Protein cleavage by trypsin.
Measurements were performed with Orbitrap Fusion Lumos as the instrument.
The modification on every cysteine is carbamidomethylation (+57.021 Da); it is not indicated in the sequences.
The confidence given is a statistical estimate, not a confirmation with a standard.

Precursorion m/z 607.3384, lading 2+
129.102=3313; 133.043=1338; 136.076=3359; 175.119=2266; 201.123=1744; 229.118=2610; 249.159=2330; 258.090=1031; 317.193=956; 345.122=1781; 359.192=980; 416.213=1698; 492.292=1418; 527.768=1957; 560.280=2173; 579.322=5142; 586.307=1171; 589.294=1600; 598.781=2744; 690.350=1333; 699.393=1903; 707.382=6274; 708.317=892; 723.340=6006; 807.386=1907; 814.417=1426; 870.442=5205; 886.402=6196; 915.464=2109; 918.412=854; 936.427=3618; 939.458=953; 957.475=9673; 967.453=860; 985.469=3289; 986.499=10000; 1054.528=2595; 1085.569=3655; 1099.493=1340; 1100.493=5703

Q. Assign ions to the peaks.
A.
y(1) +R 175.12
y(4) +WQP 586.31
y(5) +I 699.39
y(6) +D 814.42
y(7) +T 915.46
y(8) +A 986.50
y(9) +V 1085.57

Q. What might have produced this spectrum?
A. KVATDIWQPR
Estimated confidence: 0.99
Probably mixed in: IYEVEYGPDK, charge 2, m/z 606.79; its peaks: y(3) 359.19, y(4) 416.21, y(6) 708.32, y(7) 807.39, y(8) 936.43, y(9) 1099.49